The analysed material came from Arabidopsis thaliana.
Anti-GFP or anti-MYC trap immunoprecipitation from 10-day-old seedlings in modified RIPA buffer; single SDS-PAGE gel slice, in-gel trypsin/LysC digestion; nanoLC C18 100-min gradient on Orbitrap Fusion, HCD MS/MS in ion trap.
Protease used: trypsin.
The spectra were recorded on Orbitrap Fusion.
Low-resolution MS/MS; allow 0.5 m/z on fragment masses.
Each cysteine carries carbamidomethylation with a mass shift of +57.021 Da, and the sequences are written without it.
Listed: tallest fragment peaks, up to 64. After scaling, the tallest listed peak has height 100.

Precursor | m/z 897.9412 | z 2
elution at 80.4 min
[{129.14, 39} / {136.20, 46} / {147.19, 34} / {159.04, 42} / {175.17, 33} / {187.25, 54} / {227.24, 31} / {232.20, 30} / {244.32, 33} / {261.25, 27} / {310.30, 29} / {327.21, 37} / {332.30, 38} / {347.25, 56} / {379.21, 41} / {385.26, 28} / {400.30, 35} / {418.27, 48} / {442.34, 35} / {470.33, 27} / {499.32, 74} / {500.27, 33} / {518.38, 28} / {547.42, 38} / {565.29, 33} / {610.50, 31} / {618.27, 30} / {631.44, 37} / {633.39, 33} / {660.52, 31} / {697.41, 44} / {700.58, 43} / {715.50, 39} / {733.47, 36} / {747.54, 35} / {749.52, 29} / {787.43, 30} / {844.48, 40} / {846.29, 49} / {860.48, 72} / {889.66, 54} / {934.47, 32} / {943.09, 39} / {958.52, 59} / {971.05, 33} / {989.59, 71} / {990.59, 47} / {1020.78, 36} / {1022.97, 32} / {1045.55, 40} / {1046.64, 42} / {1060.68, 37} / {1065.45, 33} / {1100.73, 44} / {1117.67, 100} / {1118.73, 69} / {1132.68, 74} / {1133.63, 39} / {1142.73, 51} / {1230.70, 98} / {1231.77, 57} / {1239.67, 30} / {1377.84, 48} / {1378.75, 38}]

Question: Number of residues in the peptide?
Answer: 16 amino acid residues.

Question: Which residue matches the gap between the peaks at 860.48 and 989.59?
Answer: Difference 129.11, in line with glutamate (E) (residue mass 129.04).

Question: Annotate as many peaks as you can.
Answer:
m/z 147.19: y1
m/z 187.25: b2
m/z 332.30: y3
m/z 347.25: b3
m/z 400.30: b4-H2O
m/z 418.27: b4
m/z 518.38: y5
m/z 565.29: b5
m/z 633.39: y6
m/z 747.54: y7
m/z 860.48: y8
m/z 989.59: y9
m/z 990.59: y9 M+1
m/z 1117.67: y10
m/z 1118.73: y10 M+1
m/z 1230.70: y11
m/z 1231.77: y11 M+1
m/z 1377.84: y12
m/z 1378.75: y12 M+1

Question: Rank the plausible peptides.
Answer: SVCAFLQELNDSVNAK (98%)

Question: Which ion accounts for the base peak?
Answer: Ion: y10. m/z: 1117.67. Corresponds to the last 10 residues (QELNDSVNAK), charge 1+.

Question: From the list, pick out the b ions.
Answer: b2, b3, b4 and b5.

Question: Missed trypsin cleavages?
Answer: None were missed.

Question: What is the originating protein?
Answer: NEDD8-activating enzyme E1 regulatory subunit AXR1 (AXR1, P42744), residues 99 to 114 (shared; other genes: 3).